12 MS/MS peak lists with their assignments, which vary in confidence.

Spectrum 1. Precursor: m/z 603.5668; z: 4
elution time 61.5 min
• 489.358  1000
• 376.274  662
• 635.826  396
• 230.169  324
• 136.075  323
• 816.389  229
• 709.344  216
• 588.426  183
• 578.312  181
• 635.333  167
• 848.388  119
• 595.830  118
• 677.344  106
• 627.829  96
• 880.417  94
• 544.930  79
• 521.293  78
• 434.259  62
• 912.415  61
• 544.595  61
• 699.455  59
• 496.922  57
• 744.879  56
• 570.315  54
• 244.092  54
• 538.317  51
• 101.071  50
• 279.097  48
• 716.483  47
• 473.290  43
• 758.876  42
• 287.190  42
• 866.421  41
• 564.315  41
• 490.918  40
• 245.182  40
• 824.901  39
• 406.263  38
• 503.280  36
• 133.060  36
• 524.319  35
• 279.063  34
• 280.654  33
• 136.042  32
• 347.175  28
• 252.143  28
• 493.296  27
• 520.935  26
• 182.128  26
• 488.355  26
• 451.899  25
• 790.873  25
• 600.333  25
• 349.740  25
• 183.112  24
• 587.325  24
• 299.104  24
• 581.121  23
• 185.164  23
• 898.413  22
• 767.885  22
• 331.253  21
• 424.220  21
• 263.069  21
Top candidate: (tmt)-GFSGGM(diox)K(tmt)DM(ox)YDQVLK(tmt)
Chance of being right: 0.90
PTMs: a TMT 6/10/11-plex tag on the N-terminus, dioxidation on M6, a TMT 6/10/11-plex tag on K7, oxidation on M9 and a TMT 6/10/11-plex tag on K15
Protein's organism: Mus musculus
Neutral mass: 2410.238 Da
Stretches of unproven order: M6-D8
Peaks accounted for: 101.071 immonium Q | 136.075 immonium Y | 230.169 whole tag | 244.092 internal-DQ | 245.182 y2^2+ | 263.069 internal-DM(ox) | 279.097 internal-YD | 287.190 b1 | 376.274 y1 | 406.263 a2 | 434.259 b2 | 473.290 internal-K(tmt)D | 489.358 y2 | 493.296 a3 | 503.280 b3-H2O | 521.293 b3 | 578.312 b4 | 588.426 y3 | 635.333 b5 | 635.826 b8^2+ | 699.455 y4-NH3 | 709.344 b9^2+ | 716.483 y4 | 790.873 b10^2+ | 848.388 b11^2+ | 912.415 b12^2+

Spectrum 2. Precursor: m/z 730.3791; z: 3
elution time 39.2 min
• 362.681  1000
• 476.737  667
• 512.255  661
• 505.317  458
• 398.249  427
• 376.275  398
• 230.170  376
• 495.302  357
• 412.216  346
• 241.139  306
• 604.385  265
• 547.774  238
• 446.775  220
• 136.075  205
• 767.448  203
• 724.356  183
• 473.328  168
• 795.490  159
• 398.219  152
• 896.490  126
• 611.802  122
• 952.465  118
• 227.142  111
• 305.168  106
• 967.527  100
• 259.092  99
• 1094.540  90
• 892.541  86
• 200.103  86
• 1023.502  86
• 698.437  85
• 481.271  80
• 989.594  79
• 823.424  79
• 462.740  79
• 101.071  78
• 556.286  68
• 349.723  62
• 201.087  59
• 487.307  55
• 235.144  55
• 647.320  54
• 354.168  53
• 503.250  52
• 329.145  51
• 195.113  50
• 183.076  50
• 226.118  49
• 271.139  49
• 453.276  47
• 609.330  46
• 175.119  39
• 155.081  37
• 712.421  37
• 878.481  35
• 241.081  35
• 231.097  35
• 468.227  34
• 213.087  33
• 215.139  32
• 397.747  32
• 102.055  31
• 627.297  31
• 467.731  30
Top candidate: (tmt)-GH(cam)QDVEAAQAEYVEK(tmt)
Chance of being right: 0.75
Neutral mass: 2188.115 Da
Peaks accounted for: 101.071 immonium Q | 102.055 immonium E | 136.075 immonium Y | 183.076 internal-EA-H2O | 200.103 internal-AQ | 201.087 internal-EA | 230.170 whole tag | 241.139 b2^2+ | 271.139 internal-AAQ | 305.168 b3^2+ | 329.145 internal-QAE | 354.168 b4-NH3^2+ | 362.681 b4^2+ | 376.275 y1 | 412.216 b5^2+ | 453.276 a2 | 467.731 b6-H2O^2+ | 468.227 b6-NH3^2+ | 476.737 b6^2+ | 481.271 b2 | 487.307 y2-H2O | 503.250 b7-H2O^2+ | 505.317 y2 | 512.255 b7^2+ | 547.774 b8^2+ | 604.385 y3 | 609.330 b3 | 611.802 b9^2+ | 647.320 b10^2+ | 724.356 b4 | 767.448 y4 | 823.424 b5 | 878.481 y5-H2O | 896.490 y5 | 952.465 b6 | 967.527 y6 | 1023.502 b7 | 1094.540 b8

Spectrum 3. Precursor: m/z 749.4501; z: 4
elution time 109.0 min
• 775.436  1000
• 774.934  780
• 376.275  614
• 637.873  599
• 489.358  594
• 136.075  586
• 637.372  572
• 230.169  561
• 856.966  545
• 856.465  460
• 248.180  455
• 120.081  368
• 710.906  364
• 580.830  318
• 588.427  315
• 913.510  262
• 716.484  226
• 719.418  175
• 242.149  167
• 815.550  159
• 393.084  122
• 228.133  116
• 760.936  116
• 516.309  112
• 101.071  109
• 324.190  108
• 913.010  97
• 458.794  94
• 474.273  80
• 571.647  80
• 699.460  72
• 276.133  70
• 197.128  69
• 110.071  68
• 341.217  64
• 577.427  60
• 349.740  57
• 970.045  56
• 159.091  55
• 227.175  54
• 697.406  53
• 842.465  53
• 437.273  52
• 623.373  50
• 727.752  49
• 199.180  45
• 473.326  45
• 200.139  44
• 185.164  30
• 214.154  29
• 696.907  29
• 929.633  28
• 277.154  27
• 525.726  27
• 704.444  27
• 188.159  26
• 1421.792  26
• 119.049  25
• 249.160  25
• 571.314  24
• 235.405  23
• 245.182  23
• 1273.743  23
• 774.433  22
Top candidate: (tmt)-K(tmt)LTDDELFQYLLQLVQVLK(tmt) as its M+1 isotope
Chance of being right: 0.98
PTMs: a TMT 6/10/11-plex tag on the N-terminus, a TMT 6/10/11-plex tag on K1 and a TMT 6/10/11-plex tag on K19
Neutral mass: 2993.771 Da (M+1 peak)
Stretches of unproven order: K1-D4, L12-L14
Peaks accounted for: 101.071 immonium Q | 120.081 immonium F | 136.075 immonium Y | 199.180 internal-LL-CO | 200.139 internal-VQ-CO | 214.154 internal-LQ-CO | 227.175 internal-LL | 228.133 internal-VQ | 230.169 whole tag | 242.149 internal-LQ | 245.182 y2^2+ | 249.160 internal-YL-CO | 276.133 internal-FQ | 277.154 internal-YL | 341.217 internal-QLV | 376.275 y1 | 458.794 b4^2+ | 489.358 y2 | 516.309 b5^2+ | 580.830 b6^2+ | 588.427 y3 | 637.372 b7^2+ | 637.873 b7^2+ M+1 | 699.460 y4-NH3 | 710.906 b8^2+ | 716.484 y4 | 774.934 b9^2+ | 775.436 b9^2+ M+1 | 815.550 y5 | 856.465 b10^2+ | 856.966 b10^2+ M+1 | 913.010 b11^2+ | 913.510 b11^2+ M+1 | 1273.743 b7

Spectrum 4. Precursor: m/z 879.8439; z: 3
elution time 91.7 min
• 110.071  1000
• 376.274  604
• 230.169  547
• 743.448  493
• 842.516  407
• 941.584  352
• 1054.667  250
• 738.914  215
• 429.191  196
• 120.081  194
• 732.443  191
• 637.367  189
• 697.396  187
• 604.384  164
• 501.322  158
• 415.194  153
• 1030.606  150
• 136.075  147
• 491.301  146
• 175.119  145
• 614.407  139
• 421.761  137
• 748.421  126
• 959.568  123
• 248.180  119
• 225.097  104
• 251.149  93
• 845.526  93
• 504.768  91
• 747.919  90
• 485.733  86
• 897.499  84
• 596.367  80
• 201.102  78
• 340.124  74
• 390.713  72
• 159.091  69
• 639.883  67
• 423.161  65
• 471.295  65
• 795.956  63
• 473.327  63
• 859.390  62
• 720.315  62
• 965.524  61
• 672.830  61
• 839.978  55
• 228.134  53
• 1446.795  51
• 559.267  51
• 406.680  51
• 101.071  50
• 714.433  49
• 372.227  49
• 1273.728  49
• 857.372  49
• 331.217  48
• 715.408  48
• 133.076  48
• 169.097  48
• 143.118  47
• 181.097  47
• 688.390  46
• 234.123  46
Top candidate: (tmt)-TGLIEVVLHSDTIANIQLN(deam)K(tmt)
Chance of being right: 0.99
PTMs: a TMT 6/10/11-plex tag on the N-terminus, deamidation on N19 and a TMT 6/10/11-plex tag on K20
Neutral mass: 2636.510 Da
Stretches of unproven order: G2-L3
Peaks accounted for: 101.071 immonium Q | 110.071 immonium H | 225.097 internal-HS | 228.134 internal-NI | 230.169 whole tag | 251.149 internal-LH | 331.217 b1 | 340.124 internal-HSD | 376.274 y1 | 473.327 a3 | 491.301 y2 | 501.322 b3 | 596.367 b9^2+ | 604.384 y3 | 614.407 b4 | 639.883 b10^2+ | 688.390 b11-H2O^2+ | 697.396 b11^2+ | 714.433 y4-H2O | 732.443 y4 | 738.914 b12-H2O^2+ | 743.448 b5 | 747.919 b12^2+ | 748.421 b12^2+ M+1 | 839.978 b14^2+ | 842.516 b6 | 845.526 y5 | 941.584 b7 | 959.568 y6 | 1030.606 y7 | 1054.667 b8 | 1446.795 y11

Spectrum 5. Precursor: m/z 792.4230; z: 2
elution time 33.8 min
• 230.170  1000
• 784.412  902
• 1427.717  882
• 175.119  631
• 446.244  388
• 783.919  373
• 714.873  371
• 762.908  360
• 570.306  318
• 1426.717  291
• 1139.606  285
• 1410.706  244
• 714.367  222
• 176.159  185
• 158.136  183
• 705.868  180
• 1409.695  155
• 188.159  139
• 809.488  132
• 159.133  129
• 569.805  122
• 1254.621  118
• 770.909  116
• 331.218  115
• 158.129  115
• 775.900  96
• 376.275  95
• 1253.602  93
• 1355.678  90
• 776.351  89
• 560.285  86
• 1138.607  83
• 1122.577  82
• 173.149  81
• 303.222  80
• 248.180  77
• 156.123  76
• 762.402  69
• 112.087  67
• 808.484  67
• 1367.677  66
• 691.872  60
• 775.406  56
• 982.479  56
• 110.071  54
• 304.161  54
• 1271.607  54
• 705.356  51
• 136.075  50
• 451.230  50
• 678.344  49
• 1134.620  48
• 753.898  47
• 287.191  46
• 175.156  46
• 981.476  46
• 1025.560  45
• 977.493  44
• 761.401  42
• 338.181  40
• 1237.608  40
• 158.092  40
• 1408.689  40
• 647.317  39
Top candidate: (tmt)-TN(deam)NSEK(tmt)FER
Chance of being right: 0.99
PTMs: a TMT 6/10/11-plex tag on the N-terminus, deamidation on N2 and a TMT 6/10/11-plex tag on K6
Neutral mass: 1582.831 Da
Stretches of unproven order: none
Peaks accounted for: 112.087 immonium R-NH3 | 158.092 y1-NH3 | 175.119 y1 | 230.170 whole tag | 303.222 a1 | 304.161 y2 | 331.218 b1 | 446.244 b2 | 451.230 y3 | 560.285 b3 | 569.805 y7^2+ | 647.317 b4 | 776.351 b5 | 783.919 precursor-NH3^2+ | 808.484 y4 | 1138.607 y7

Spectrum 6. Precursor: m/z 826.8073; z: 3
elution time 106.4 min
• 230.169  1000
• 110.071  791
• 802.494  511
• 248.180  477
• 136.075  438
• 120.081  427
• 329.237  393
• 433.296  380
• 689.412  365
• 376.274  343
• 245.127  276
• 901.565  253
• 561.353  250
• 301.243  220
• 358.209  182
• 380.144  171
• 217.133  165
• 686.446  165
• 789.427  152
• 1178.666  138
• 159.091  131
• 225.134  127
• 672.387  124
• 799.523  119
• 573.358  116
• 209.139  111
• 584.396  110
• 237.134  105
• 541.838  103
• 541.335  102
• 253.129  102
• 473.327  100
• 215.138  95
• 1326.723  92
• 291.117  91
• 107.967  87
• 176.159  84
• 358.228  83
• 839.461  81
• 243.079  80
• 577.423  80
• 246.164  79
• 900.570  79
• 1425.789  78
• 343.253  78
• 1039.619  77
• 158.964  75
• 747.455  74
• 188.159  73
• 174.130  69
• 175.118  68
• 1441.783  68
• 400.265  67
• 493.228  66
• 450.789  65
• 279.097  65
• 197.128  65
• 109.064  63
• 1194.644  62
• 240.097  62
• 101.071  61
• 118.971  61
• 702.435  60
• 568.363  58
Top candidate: (tmt)-VPFILTYDFIHVIQQGK(tmt) as its M+2 isotope
Chance of being right: 0.90
PTMs: a TMT 6/10/11-plex tag on the N-terminus and a TMT 6/10/11-plex tag on K17
Protein's organism: Mus musculus
Neutral mass: 2477.400 Da (M+2 peak)
Stretches of unproven order: P2-F3, Y7-D8, F9-H11
Peaks accounted for: 101.071 immonium Q | 110.071 immonium H | 120.081 immonium F | 136.075 immonium Y | 197.128 internal-LT-H2O | 209.139 internal-HV-CO | 215.138 internal-LT | 217.133 internal-PF-CO | 230.169 whole tag | 237.134 internal-HV | 245.127 internal-PF | 279.097 internal-YD | 301.243 a1 | 329.237 b1 | 358.209 internal-PFI | 376.274 y1 | 380.144 internal-TYD | 433.296 y2 | 493.228 internal-LTYD | 561.353 y3 | 573.358 b3 | 672.387 y4-NH3 | 686.446 b4 | 689.412 y4 | 799.523 b5 | 802.494 y5 | 839.461 y12^2+ | 900.570 b6 | 901.565 y6 | 1178.666 b8

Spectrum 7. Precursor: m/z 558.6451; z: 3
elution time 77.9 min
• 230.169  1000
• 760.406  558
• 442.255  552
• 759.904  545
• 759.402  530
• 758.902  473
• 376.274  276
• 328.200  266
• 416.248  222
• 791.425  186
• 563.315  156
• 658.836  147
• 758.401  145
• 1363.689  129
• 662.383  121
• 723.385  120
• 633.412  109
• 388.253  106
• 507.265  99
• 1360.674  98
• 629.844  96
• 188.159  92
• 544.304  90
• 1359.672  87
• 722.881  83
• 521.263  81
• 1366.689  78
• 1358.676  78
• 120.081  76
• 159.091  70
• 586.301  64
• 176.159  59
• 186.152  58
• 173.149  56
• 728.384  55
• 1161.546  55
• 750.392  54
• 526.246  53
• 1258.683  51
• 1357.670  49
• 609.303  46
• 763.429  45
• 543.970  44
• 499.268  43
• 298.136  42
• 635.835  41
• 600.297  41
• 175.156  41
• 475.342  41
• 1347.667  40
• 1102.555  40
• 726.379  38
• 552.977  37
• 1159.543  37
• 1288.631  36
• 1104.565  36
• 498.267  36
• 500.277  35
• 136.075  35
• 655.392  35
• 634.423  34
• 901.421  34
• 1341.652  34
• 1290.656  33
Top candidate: (tmt)-WFVEVEGTVK(tmt) with a sodium ion in place of a proton (+21.982 Da); the site is not settled
Chance of being right: 0.90
Protein's organism: Mus musculus
Neutral mass: 1672.913 Da
Peaks accounted for: 120.081 immonium F | 159.091 immonium W | 230.169 whole tag | 376.274 y1 | 388.253 a1 | 416.248 b1 | 442.255 y6^2+ | 475.342 y2 | 498.267 y7-NH3^2+ | 563.315 b2 | 629.844 y9^2+ | 633.412 y4 | 662.383 b3 | 763.429 a4 | 791.425 b4 | 1258.683 y9

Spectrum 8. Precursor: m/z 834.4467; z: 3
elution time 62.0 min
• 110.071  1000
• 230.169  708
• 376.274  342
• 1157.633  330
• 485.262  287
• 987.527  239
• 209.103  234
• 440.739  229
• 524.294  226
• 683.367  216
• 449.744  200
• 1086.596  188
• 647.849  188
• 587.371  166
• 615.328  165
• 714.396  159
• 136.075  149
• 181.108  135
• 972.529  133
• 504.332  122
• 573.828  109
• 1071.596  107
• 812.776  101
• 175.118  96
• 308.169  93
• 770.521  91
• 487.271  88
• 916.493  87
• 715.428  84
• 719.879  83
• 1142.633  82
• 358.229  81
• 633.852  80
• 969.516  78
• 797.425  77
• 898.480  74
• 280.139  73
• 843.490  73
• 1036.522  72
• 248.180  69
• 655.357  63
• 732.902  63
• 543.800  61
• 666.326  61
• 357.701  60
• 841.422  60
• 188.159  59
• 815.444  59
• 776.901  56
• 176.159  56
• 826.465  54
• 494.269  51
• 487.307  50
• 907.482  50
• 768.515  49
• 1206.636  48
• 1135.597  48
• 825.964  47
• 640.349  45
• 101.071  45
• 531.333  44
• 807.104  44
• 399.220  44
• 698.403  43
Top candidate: (tmt)-QEQVTTAVAHAVEQQM(ox)QK(tmt) as its M+1 isotope
Chance of being right: 0.99
PTMs: a TMT 6/10/11-plex tag on the N-terminus, oxidation on M16 and a TMT 6/10/11-plex tag on K18
Protein's organism: Mus musculus
Neutral mass: 2500.318 Da (M+1 peak)
Stretches of unproven order: Q14-M16
Peaks accounted for: 101.071 immonium Q | 110.071 immonium H | 181.108 internal-AH-CO | 209.103 internal-AH | 230.169 whole tag | 280.139 internal-AHA | 308.169 internal-VAH | 358.229 b1 | 376.274 y1 | 487.271 b2 | 487.307 y2-NH3 | 504.332 y2 | 587.371 y3-CH4SO | 615.328 b3 | 647.849 b10^2+ | 683.367 b11^2+ | 714.396 b4 | 715.428 y4-CH4SO | 732.902 b12^2+ | 797.425 b13^2+ | 812.776 precursor-CH4SO^3+ | 815.444 b5 | 843.490 y5-CH4SO | 898.480 b6-H2O | 907.482 y5 | 916.493 b6 | 969.516 b7-H2O | 972.529 y6-CH4SO | 987.527 b7 | 1036.522 y6 | 1071.596 y7-CH4SO | 1086.596 b8 | 1135.597 y7 | 1142.633 y8-CH4SO | 1157.633 b9 | 1206.636 y8

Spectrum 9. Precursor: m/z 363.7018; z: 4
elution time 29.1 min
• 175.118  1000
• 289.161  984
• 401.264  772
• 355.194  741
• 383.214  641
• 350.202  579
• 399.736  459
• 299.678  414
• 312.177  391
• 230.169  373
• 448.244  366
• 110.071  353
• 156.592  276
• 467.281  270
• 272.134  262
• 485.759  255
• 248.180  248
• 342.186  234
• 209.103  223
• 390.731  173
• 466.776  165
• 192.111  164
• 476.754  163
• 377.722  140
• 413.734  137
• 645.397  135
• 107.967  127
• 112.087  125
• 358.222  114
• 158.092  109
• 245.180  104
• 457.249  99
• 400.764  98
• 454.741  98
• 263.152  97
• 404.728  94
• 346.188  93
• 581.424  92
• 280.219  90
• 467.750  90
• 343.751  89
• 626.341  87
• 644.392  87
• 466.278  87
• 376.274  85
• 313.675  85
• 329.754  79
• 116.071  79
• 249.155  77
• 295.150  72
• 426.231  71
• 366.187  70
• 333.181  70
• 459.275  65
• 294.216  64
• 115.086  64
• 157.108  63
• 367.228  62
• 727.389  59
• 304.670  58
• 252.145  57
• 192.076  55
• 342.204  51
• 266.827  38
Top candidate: (tmt)-TH(cam)TTVSGVAHR
Chance of being right: 0.70
Neutral mass: 1450.778 Da
Peaks accounted for: 110.071 immonium H | 112.087 immonium R-NH3 | 156.592 y2^2+ | 157.108 y1-H2O | 158.092 y1-NH3 | 175.118 y1 | 192.111 y3^2+ | 209.103 internal-AH | 230.169 whole tag | 263.152 b2^2+ | 295.150 y2-NH3 | 304.670 b3-H2O^2+ | 312.177 y2 | 313.675 b3^2+ | 355.194 b4-H2O^2+ | 366.187 y3-NH3 | 383.214 y3 | 404.728 b5-H2O^2+ | 413.734 b5^2+ | 448.244 b6-H2O^2+ | 457.249 b6^2+ | 476.754 b7-H2O^2+ | 485.759 b7^2+ | 626.341 b3 | 727.389 b4

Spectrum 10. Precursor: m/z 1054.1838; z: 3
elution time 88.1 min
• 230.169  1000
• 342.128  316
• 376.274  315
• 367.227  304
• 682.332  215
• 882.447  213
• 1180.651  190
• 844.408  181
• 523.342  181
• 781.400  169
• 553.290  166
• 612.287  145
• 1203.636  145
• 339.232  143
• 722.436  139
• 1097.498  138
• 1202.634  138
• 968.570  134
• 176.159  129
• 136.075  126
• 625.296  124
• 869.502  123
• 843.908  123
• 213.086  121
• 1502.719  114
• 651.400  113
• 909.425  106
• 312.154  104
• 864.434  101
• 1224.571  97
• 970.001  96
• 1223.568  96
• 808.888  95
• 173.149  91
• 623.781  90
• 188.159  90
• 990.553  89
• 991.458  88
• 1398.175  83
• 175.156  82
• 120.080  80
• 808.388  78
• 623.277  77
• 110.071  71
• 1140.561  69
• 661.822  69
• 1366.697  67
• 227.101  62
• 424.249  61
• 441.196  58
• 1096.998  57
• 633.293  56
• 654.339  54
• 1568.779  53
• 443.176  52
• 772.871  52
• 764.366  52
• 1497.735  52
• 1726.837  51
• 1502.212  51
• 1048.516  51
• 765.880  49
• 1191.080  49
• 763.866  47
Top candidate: no reliable match
Neutral mass: 3159.530 Da

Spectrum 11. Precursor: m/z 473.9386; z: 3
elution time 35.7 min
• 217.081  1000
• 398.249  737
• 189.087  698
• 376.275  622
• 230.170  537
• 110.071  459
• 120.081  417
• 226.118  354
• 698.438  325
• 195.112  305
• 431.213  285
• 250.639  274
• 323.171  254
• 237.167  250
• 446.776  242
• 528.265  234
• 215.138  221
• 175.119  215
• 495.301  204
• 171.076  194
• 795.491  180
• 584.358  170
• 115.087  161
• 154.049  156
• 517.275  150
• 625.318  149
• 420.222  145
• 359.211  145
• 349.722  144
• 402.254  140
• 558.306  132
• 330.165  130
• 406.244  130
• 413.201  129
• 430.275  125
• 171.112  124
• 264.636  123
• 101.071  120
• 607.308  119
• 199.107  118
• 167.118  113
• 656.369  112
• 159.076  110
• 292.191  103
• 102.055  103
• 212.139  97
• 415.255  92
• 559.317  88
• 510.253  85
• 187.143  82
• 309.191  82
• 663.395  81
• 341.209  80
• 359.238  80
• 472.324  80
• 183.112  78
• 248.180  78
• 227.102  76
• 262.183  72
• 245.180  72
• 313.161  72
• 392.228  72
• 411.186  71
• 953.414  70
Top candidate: SEITPPPPQPK(tmt)
Chance of being right: 0.99
PTMs: a TMT 6/10/11-plex tag on K11
Protein's organism: Mus musculus
Neutral mass: 1418.794 Da
Stretches of unproven order: S1-E2, P8-Q9
Peaks accounted for: 101.071 immonium Q | 102.055 immonium E | 167.118 internal-PP-CO | 171.112 internal-TP-CO | 187.143 internal-IT-CO | 189.087 a2 | 195.112 internal-PP | 199.107 internal-TP | 215.138 internal-IT | 217.081 b2 | 226.118 internal-PQ | 230.170 whole tag | 237.167 y2^2+ | 323.171 internal-PPQ | 330.165 b3 | 341.209 y4-NH3^2+ | 349.722 y4^2+ | 376.275 y1 | 398.249 y5^2+ | 413.201 b4-H2O | 420.222 internal-PPPQ | 431.213 b4 | 446.776 y6^2+ | 495.301 y7^2+ | 510.253 b5-H2O | 517.275 internal-PPPPQ | 528.265 b5 | 584.358 y3-NH3 | 607.308 b6-H2O | 625.318 b6 | 698.438 y4 | 795.491 y5

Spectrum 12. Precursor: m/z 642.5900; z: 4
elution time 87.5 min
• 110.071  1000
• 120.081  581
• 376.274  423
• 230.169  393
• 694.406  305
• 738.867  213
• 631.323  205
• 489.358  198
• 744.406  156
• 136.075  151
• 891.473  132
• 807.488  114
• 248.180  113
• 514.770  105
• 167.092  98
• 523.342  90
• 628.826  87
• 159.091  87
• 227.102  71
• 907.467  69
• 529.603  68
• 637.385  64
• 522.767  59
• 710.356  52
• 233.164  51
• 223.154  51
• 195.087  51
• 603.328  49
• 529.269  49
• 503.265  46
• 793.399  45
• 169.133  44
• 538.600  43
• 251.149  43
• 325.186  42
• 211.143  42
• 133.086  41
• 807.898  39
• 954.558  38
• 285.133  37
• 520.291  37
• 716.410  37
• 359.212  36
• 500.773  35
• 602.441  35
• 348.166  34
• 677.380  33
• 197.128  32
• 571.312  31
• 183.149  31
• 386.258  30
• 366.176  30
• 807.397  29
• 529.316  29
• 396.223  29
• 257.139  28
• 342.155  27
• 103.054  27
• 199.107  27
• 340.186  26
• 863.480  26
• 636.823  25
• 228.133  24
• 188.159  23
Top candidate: (tmt)-ESGQLFH(ox)IDFGHFLGNFK(tmt)
Chance of being right: 0.50
Also possible: (tmt)-ESGQLFHIDFGH(ox)FLGNFK(tmt) (confidence 0.10)
Localization is not certain.
Neutral mass: 2566.331 Da
Peaks accounted for (best match): 110.071 immonium H | 120.081 immonium F | 167.092 internal-GH-CO | 195.087 internal-GH | 230.169 whole tag | 257.139 internal-HF-CO | 285.133 internal-HF | 342.155 internal-FGH | 359.212 b1 | 376.274 y1 | 503.265 b3 | 522.767 b7^2+ | 523.342 y2 | 538.600 b12^3+ | 603.328 a4 | 631.323 b4 | 636.823 b9^2+ | 637.385 y3 | 677.380 y4-NH3 | 694.406 y4 | 710.356 b10^2+ | 716.410 a5 | 738.867 b11^2+ | 744.406 b5 | 807.397 b12^2+ | 807.488 y5 | 807.898 b12^2+ M+1 | 863.480 a6 | 891.473 b6 | 954.558 y6

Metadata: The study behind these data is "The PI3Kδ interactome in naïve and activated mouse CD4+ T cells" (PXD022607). Taxonomy: Mus musculus. Recorded for this sample: material: CD4+ T cell blasts; extract: streptavidin affinity purification; mixed: p110δ-AviTag vs control pull-down, unstimulated vs TCR-stimulated. enzyme=trypsin. MS/MS on Q Exactive Plus, fragmentation by HCD.